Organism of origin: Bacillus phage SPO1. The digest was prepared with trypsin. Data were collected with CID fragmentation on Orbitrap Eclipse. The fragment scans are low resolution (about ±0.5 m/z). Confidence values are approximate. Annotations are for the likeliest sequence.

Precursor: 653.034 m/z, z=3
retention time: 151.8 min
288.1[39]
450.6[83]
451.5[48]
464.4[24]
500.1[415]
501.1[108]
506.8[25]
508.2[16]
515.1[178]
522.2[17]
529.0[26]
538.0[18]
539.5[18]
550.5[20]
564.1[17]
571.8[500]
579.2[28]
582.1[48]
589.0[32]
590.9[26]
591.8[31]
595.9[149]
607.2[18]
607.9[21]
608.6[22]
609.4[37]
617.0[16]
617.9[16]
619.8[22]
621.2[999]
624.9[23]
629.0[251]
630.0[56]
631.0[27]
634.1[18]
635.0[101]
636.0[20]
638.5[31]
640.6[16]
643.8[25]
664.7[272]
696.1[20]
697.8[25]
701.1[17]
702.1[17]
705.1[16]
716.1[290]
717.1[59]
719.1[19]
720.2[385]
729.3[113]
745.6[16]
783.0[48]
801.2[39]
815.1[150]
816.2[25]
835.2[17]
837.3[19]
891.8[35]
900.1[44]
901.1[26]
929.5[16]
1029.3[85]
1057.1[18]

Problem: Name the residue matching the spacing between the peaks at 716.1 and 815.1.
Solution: Subtraction gives 99.0, which matches the residue mass of valine (V) (99.1).

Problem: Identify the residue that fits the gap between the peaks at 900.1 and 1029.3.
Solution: A difference of 129.2 is observed; it matches glutamate (E), residue mass 129.0.

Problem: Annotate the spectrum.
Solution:
- y2, 288.1
- y4, 500.1
- y5, 629.0
- y6, 716.1
- y7, 815.1
- y8++, 464.4
- y9++, 529.0
- y11++, 635.0
- b3, 590.9
- b5, 801.2
- b6, 900.1
- b6++, 450.6
- b7, 1029.3
- b7++, 515.1
- b8++, 571.8
- b9++, 621.2
- b10++, 664.7
- b11++, 729.3
- b14++, 891.8
- b11-H2O++, 720.2
- y4 13C, 501.1
- y5 13C, 630.0
- y6 13C, 717.1
- y7 13C, 816.2
- b6 13C, 901.1

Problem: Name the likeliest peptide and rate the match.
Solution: (+304.21)-QGTPLVEIVSEPDIR
Probability correct: 0.99
Lower-ranked matches: none found

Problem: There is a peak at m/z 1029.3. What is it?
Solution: m/z 1029.3 corresponds to b7, i.e. the first 7 residues (QGTPLVE), charge 1+.